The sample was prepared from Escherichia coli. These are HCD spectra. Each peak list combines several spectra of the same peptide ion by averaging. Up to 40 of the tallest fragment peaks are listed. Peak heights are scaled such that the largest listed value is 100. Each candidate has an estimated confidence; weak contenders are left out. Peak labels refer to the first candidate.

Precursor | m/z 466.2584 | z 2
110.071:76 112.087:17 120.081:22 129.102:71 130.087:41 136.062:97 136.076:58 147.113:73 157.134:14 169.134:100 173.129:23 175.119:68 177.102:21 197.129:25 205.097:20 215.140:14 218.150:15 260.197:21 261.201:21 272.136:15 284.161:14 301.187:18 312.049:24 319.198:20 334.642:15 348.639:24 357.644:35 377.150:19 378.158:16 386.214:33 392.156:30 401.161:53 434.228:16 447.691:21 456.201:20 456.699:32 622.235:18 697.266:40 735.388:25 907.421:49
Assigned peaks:
147.113  y1 +K
218.150  y2 +A
319.198  y3 +T
434.228  y4 +D
735.388  y7 +TTV
197.129  b2 +PV
129.102  y1-H2O
130.087  y1-NH3
301.187  y3-H2O
169.134  a2
Peptide call: PVTTVDTAK (secure)
PTMs: none
Calculated monoisotopic mass: 930.5022 Da
Intensity explained: 30%
Protein: Catecholate siderophore receptor Fiu (fiu, P75780)
Protein's organism: Escherichia coli
Order not shown by the fragments: P1-V2, T3-V5